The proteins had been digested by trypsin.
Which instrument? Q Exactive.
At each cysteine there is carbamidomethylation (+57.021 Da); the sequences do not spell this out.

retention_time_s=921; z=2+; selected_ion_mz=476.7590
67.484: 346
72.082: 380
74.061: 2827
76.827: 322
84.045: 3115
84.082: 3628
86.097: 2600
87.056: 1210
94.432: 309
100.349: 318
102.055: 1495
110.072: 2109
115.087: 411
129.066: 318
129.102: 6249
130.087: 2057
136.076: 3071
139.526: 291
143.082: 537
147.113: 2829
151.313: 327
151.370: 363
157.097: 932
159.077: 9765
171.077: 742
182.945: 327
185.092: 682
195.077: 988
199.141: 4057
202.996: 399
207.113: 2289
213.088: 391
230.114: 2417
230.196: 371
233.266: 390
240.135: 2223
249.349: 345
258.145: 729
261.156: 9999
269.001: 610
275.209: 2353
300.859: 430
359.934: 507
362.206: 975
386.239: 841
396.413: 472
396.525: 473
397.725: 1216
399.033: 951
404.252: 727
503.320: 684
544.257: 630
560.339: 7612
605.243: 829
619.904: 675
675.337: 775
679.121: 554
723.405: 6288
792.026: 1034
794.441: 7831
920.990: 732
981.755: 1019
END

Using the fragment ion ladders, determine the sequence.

The 2+ precursor at m/z 476.7590 corresponds to a neutral mass of 951.503 Da.

Beginning at water plus a proton (19.018), read the y ions from the C-terminus:
y1 147.113: +128.095 = K
y2 275.209: +128.096 = K
y3 404.252: +129.043 = E
y4 503.320: +99.068 = V
y5 560.339: +57.019 = G
y6 723.405: +163.066 = Y
y7 794.441: +71.036 = A
From the final y ion to the whole peptide (MH+): 158.07 = possibly A + S, or G + T

b ions: N-terminus first, starting mass one proton (1.007):
b2 159.077: +158.070 = possibly A + S, or G + T
b3 230.114: +71.037 = A

These steps get as far as <gap 158.070>AYGVEKK, leaving the gaps open.

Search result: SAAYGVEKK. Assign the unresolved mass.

SA accounts for the 158.070 gap (calc. 158.069).
Total: 951.503 Da calculated, 951.503 Da from the precursor.

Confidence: 99%
Matched peaks:
72.082  V immonium
84.045  E-H2O immonium
84.082  K-NH3 immonium
102.055  E immonium
115.087  int(AA-CO)
129.102  y(1)-H2O
130.087  y(1)-NH3
136.076  Y immonium
143.082  int(AA)
147.113  y(1)
157.097  int(GV)
159.077  b(2)
230.114  b(3)
240.135  int(EK-H2O)
258.145  int(EK)
275.209  y(2)
362.206  y(6)(2+)
386.239  y(3)-H2O
397.725  y(7)(2+)
404.252  y(3)
503.320  y(4)
560.339  y(5)
723.405  y(6)
794.441  y(7)